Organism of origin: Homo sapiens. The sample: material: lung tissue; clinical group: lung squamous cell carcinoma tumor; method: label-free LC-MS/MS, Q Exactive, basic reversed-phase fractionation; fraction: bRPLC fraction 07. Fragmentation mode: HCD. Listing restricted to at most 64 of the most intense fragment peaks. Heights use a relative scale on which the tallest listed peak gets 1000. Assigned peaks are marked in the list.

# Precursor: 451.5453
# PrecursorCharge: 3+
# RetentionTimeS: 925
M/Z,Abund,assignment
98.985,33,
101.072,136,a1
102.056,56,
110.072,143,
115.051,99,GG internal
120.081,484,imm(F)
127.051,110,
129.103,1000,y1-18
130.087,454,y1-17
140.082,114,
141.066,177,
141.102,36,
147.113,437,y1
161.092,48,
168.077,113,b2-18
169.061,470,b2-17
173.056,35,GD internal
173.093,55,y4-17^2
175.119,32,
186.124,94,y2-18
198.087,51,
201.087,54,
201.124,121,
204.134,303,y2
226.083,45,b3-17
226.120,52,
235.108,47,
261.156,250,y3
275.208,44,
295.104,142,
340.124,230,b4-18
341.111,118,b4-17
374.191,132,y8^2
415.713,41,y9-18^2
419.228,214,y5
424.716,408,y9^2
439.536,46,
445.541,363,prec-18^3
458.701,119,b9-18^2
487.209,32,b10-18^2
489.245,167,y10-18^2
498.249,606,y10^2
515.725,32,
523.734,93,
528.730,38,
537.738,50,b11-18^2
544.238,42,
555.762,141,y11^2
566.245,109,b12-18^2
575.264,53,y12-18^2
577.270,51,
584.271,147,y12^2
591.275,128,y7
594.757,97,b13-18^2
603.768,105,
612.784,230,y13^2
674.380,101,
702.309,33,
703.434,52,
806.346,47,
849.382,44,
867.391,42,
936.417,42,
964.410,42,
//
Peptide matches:
1. QGGDFTRGDGTGGK, probability 99%
Mods: none
Chemical formula: C54H85N19O22
Theoretical neutral mass: 1351.6117 Da
Precursor mass error: +1.8 ppm
Intensity explained: 78%
Cleavages seen: 11 of 13
From protein: Peptidyl-prolyl cis-trans isomerase B (PPIB, P23284)
Position in protein: 103-116
Organism: Homo sapiens
Order not shown by the fragments: G8-D9, G10-T11